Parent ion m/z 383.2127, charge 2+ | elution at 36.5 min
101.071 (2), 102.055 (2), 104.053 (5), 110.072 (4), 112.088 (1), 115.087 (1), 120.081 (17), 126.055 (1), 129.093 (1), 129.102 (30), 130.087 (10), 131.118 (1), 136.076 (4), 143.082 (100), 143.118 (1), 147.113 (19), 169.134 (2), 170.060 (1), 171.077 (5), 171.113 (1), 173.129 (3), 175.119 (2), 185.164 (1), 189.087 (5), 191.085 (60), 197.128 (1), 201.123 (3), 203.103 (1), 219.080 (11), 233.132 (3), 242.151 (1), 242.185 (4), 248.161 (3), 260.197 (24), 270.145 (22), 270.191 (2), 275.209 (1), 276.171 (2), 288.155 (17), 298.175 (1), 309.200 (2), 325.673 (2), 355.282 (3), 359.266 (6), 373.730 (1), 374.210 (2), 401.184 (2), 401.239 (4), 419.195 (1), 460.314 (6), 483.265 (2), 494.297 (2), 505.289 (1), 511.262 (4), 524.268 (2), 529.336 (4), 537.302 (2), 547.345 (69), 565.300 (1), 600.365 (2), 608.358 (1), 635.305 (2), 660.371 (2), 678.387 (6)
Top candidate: SMSTVLK [about even]; else SMSTVIK [about even]
These differ only by I and L, which have the same mass.
Observed mass: 764.411 Da
Marked peaks under the best match: 147.113 (y1+); 260.197 (y2+); 359.266 (y3+); 460.314 (y4+); 547.345 (y5+); 678.387 (y6+); 219.080 (b2+); 129.102 (y1-H2O+); 130.087 (y1-NH3+); 242.185 (y2-H2O+); 529.336 (y5-H2O+); 660.371 (y6-H2O+); 191.085 (a2+); 374.210 (parent-H2O++); 171.077 (int ST-H2O); 173.129 (int TV-CO); 189.087 (int ST); 201.123 (int TV); 270.145 (int STV-H2O); 288.155 (int STV); 401.239 (int STVL); 419.195 (int MSTV); 104.053 (immonium M)

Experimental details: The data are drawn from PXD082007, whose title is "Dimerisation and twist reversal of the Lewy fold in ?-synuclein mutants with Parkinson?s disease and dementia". Source species: Homo sapiens. Sample conditions: material: brain; extract: sarkosyl-insoluble fraction; method: label-free LC-MS/MS, Q Exactive Plus. Cleaved with trypsin. The technique used to fragment the peptides was HCD.